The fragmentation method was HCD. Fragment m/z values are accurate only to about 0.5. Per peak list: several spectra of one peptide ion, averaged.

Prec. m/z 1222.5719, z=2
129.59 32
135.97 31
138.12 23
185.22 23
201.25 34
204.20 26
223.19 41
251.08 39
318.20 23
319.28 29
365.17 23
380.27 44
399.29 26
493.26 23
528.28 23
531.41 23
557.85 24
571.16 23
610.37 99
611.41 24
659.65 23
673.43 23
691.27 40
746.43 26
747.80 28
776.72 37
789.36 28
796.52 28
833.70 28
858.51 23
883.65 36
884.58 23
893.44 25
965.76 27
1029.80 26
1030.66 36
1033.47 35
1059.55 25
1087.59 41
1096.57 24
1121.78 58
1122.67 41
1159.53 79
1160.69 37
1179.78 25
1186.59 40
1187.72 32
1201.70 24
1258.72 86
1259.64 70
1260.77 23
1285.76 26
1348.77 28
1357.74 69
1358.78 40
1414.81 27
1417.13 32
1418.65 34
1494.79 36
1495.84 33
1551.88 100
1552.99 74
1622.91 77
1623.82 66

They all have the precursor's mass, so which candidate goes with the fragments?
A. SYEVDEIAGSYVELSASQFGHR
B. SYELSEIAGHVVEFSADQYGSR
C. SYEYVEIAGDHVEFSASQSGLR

Choice B, SYELSEIAGHVVEFSADQYGSR. Count the b and y ions that match: 3 for A, 22 for B and 6 for C.

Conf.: 0.99
Peak identities: 135.97 Imm-Y, 223.19 a2+, 251.08 b2+, 319.28 y3+, 380.27 b3+, 493.26 b4+, 610.37 y5+, 611.41 y5+ isotope, 691.27 b6-H2O+, 747.80 y13++, 776.72 y14++, 796.52 y7+, 883.65 y8+, 884.58 y8+ isotope, 893.44 b8+, 1030.66 y9+, 1033.47 y19++, 1059.55 a10+, 1087.59 b10+, 1159.53 y10+, 1160.69 y10+ isotope, 1186.59 b11+, 1187.72 b11+ isotope, 1258.72 y11+, 1259.64 y11+ isotope, 1285.76 b12+, 1357.74 y12+, 1358.78 y12+ isotope, 1414.81 b13+, 1494.79 y13+, 1495.84 y13+ isotope, 1551.88 y14+, 1552.99 y14+ isotope, 1622.91 y15+, 1623.82 y15+ isotope